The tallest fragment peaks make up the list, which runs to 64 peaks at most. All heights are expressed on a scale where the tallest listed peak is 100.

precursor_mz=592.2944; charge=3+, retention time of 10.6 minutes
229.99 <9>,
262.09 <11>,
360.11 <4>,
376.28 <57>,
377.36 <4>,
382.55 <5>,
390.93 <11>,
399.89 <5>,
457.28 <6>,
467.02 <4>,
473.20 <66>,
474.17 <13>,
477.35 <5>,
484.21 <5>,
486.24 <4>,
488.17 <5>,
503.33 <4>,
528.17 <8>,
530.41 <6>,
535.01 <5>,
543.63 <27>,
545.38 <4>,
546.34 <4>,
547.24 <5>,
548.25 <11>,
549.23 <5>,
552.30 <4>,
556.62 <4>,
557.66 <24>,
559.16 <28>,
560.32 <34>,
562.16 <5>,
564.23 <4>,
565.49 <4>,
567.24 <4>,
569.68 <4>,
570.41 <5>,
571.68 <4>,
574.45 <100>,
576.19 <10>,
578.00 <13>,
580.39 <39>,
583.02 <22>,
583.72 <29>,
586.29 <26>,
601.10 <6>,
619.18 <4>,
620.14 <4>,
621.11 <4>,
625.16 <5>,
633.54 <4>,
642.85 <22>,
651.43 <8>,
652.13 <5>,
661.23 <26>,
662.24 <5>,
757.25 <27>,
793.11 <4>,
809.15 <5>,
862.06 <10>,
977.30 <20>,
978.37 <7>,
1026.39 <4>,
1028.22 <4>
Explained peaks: 376.28: y_1 +K(tmt) | 473.20: y_2 +P | 574.45: y_3 +T | 661.23: y_4 +S | 457.28: y_6^2 +DH | 488.17: b_2 +(tmt)-EE | 619.18: b_3 +M | 862.06: b_5 +NE | 977.30: b_6 +D | 557.66: b_7^2 +H | 642.85: b_9-H2O^2 | 586.29: prec-H2O^3 | 377.36: y_1+i | 474.17: y_2+i | 662.24: y_4+i | 978.37: b_6+i
Leading candidate: (tmt)-EEMNEDHSTPK(tmt), 0.99
Precursor error: +0.3 ppm
Explained intensity: 48%
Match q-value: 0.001
Measured neutral mass: 1773.861 Da

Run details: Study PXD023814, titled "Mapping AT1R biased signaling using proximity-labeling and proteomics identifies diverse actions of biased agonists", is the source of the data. Origin (species): Homo sapiens. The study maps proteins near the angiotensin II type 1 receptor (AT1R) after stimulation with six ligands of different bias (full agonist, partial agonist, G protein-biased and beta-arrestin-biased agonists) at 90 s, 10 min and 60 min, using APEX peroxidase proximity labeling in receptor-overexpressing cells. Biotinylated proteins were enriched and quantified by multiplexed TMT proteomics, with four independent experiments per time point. Conditions of this sample: material: cells (streptavidin-enriched proximity-labeled proteins); genotype: doxycycline-inducible AT1R-APEX overexpression; extract: biotin-streptavidin enrichment; method: TMT multiplexed labeling, Orbitrap. Proteolysis: trypsin. Fragmentation by CID. Expect fragment mass errors of up to 0.5 m/z.